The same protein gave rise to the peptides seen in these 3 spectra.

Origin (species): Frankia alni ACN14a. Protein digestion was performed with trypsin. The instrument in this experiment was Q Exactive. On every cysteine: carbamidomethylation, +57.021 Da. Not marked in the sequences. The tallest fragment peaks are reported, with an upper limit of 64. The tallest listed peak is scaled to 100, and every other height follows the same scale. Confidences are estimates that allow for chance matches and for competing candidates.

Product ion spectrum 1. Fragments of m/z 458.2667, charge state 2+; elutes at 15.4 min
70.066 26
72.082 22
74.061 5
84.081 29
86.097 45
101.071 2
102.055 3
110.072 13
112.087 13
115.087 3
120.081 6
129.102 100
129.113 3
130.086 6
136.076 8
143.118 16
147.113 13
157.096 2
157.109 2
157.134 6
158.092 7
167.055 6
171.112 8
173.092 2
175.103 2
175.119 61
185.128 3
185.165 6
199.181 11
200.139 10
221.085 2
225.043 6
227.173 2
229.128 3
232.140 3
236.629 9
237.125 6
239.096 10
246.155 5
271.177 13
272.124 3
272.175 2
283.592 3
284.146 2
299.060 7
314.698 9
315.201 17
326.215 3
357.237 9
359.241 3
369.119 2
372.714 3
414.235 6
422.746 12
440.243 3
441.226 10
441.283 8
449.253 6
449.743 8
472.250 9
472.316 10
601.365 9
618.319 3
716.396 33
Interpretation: AKDELIAR
Est. probability: 99%
Fragment annotation: imm(K-NH3) (84.081); imm(L/I) (86.097); imm(E) (102.055); imm(R-NH3) (112.087); imm(R) (129.113); y1-H2O (157.109); y1-NH3 (158.092); y1 (175.119); b2 (200.139); y2-NH3 (229.128); y2 (246.155); y3 (359.241); y7-NH3²⁺ (414.235); y7²⁺ (422.746); prec-H2O²⁺ (449.253); y4 (472.316); y5 (601.365); y6 (716.396)

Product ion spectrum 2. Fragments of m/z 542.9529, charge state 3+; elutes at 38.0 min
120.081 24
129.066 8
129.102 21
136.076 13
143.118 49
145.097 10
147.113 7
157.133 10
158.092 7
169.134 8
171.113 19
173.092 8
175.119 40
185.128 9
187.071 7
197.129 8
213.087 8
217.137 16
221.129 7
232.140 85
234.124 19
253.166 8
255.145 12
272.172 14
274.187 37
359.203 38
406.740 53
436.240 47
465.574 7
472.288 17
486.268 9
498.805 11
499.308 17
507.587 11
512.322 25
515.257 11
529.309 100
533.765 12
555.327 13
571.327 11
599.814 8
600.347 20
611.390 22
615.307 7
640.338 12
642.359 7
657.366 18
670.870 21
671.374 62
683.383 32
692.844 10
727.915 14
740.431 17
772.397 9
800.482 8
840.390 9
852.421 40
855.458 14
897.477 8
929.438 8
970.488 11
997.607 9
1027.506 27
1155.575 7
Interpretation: IRIEVEDDGAGLSPR
Est. probability: 99%
Fragment annotation: y1-NH3 (158.092); y1 (175.119); b2-NH3 (253.166); y2-NH3 (255.145); y2 (272.172); y3 (359.203); y4 (472.288); b4 (512.322); y5 (529.309); y6 (600.347); b5 (611.390); y7-NH3 (640.338); y7 (657.366); b6 (740.431); y8 (772.397); b7 (855.458); b8 (970.488); b9 (1027.506); b11 (1155.575)

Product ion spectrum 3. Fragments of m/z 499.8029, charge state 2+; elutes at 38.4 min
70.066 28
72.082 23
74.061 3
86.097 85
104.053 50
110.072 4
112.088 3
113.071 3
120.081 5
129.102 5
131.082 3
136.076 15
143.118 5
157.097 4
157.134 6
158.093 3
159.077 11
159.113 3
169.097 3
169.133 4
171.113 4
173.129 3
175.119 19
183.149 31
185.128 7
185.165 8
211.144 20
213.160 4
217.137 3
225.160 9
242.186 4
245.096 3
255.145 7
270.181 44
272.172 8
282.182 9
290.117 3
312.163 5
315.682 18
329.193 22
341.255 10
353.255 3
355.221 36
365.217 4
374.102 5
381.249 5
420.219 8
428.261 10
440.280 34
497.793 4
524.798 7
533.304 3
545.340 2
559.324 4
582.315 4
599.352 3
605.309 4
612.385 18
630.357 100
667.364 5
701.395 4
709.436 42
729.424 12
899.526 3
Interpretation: VGIVPITGSR
Est. probability: 99%
Fragment annotation: imm(P) (70.066); imm(V) (72.082); imm(T) (74.061); imm(L/I) (86.097); imm(R-NH3) (112.088); a2 (129.102); internal-GI-CO (143.118); b2 (157.097); y1-NH3 (158.093); internal-GI (171.113); y1 (175.119); internal-PI-CO (183.149); internal-IV-CO (185.165); internal-PI (211.144); internal-IV (213.160); a3 (242.186); b3 (270.181); y6²⁺ (315.682); y7²⁺ (365.217); y4 (420.219); y5 (533.304); y6 (630.357); y7 (729.424); y9 (899.526)
Likely also present: TGMPLAVPGR, charge 2, m/z 499.78; its peaks: b2 (159.077); b3 (290.117); y3 (329.193); y4 (428.261); y6 (612.385); y7 (709.436)

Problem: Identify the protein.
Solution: histidine kinase (FRAAL5907, Q0RDD7).

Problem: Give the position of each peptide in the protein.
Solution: AKDELIAR (123-130), VGIVPITGSR (261-270), IRIEVEDDGAGLSPR (271-285).

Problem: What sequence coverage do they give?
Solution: Coverage = 33/589 residues = 6%.